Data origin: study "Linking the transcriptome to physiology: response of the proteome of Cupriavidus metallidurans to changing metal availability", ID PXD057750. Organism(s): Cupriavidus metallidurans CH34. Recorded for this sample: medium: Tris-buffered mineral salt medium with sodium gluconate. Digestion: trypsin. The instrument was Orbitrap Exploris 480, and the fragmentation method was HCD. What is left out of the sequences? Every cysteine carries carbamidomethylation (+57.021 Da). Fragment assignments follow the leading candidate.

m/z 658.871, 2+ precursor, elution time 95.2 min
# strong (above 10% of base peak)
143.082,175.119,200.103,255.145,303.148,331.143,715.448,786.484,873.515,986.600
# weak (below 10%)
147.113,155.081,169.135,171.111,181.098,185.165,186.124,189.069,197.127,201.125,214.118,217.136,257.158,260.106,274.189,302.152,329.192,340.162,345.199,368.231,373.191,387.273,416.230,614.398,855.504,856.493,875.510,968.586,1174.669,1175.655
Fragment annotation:
873.515  y8+
200.103  b3+
986.600  y9+
786.484  y7+
175.119  y1+
715.448  y6+
303.148  a4+
331.143  b4+
143.082  b2+
1174.669  y11+
855.504  y8-H2O+
614.398  y5+
260.106  int. AGM
189.069  int. GM
387.273  y3+
274.189  y2+
968.586  y9-H2O+
856.493  y8-NH3+
201.125  int. IS
373.191  int. AGMI
302.152  int. GMI
257.158  y2-NH3+
Plausible peptides: {"AAGMISATNLLVR": "99%"}
PTMs: none
Share of listed intensity explained: 78%
Species: Cupriavidus metallidurans
Neutral mass: 1315.727 Da
Residues the ladder does not order: N9-L10